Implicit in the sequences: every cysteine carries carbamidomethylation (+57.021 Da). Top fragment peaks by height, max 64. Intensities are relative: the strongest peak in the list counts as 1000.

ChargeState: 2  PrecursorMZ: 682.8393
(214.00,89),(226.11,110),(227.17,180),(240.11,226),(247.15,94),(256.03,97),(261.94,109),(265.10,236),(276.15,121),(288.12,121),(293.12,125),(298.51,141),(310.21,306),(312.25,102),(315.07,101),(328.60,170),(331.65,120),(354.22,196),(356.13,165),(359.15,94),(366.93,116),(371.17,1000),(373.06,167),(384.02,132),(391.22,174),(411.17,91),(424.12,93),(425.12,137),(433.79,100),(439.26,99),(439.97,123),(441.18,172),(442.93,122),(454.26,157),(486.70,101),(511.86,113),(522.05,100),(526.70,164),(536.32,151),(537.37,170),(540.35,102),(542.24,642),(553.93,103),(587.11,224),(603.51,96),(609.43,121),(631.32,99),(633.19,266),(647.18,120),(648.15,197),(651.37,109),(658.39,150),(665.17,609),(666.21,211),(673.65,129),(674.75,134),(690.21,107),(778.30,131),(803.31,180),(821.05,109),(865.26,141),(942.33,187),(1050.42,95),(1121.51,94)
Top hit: KDANASPEEIYK
Assignment confidence: 0.99
Alternative assignments: none close
Chemical formula: C59H93N15O22
Calculated monoisotopic mass: 1363.6620 Da
Precursor error: +1.5 ppm
Matched intensity: 18%
Source protein: Cytochrome c-550 (cccA, P24469)
Location: 46-57
Order not fixed by the main ion series: K1-D2, N4-A5, P7-E9, Y11-K12
Peak assignments:
mz,ion
226.11,b2-H2O
227.17,b2-NH3
293.12,y2-NH3
310.21,y2
315.07,b3
411.17,b4-H2O
587.11,b6
673.65,p-H2O++
778.30,y6
865.26,y7
942.33,b9
1050.42,y9
1121.51,y10

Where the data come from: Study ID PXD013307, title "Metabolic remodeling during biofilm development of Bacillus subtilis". Species sampled: Bacillus subtilis subsp. subtilis NCIB 3610 = ATCC 6051 = DSM 10. Conditions of this sample: strain: NCIB 3610; material: pellicle biofilm cells; time: 32 h. The peptides result from digestion with trypsin. Fragmentation was done with HCD. Low-resolution MS/MS; allow 0.5 m/z on fragment masses.